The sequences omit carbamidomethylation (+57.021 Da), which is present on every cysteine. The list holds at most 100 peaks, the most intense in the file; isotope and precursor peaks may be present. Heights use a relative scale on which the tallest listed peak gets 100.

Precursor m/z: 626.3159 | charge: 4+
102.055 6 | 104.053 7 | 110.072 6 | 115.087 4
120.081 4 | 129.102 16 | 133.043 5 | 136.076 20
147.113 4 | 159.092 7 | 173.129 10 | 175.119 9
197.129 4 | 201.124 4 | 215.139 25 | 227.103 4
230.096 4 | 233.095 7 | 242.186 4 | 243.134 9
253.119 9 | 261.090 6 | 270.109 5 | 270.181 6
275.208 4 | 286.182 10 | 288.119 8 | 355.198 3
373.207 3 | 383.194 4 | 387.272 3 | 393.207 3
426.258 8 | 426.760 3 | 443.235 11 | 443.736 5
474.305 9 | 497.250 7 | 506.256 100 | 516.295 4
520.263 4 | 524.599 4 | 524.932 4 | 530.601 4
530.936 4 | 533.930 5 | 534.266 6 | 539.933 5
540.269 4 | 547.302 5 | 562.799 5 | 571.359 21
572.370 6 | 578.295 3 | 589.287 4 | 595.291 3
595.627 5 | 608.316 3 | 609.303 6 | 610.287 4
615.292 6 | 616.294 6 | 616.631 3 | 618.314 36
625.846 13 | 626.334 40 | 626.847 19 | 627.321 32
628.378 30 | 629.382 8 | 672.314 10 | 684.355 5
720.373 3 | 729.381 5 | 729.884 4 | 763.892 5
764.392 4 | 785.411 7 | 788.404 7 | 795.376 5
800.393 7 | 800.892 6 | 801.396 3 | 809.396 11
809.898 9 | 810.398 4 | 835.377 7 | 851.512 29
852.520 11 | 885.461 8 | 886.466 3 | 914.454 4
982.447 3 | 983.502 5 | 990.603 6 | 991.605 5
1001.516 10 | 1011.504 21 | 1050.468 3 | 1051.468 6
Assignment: EILKWEALHAHECPCGPSLVR (confident, 99%)
Mods: only the fixed ones
Theoretical neutral mass: 2501.2308 Da
Error: +1.5 ppm
Bond coverage: 9 of 20
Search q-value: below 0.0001
Taxon: Mus musculus
Neutral mass: 2501.234 Da
What each peak is: a1 (102.06) | Imm-H (110.07) | Imm-C(cam) (133.04) | Imm-W (159.09) | y1 (175.12) | a2 (215.14) | b2 (243.13) | y5++ (286.18) | int GPSL (355.20) | y3 (387.27) | y8++ (443.24) | y8++ isotope (443.74) | y4 (474.31) | b13+++ (539.93) | b13+++ isotope (540.27) | y5 (571.36) | y6 (628.38) | y6 isotope (629.38) | b12-H2O++ (720.37) | b12++ (729.38) | b12++ isotope (729.88) | y7 (788.40) | b13-H2O++ (800.39) | b13-H2O++ isotope (800.89) | b13-H2O++ 2nd isotope (801.40) | b13++ (809.40) | b13++ isotope (809.90) | b13++ 2nd isotope (810.40) | y8 (885.46) | y8 isotope (886.47)
Probably co-isolated: GVLFYGPPGCGK, charge 2, m/z 626.31; its peaks: y1 (147.11) | b3 (270.18) | y6 (615.29) | y7 (672.31) | y8 (835.38) | y9 (982.45)

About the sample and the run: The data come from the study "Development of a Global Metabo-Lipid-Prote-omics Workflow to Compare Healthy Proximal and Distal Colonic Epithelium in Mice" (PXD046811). Organism: Mus musculus. Conditions of this sample: genotype: wild type; health: healthy. Proteins were proteolysed with trypsin. Fragmentation: HCD; instrument: Q Exactive HF-X.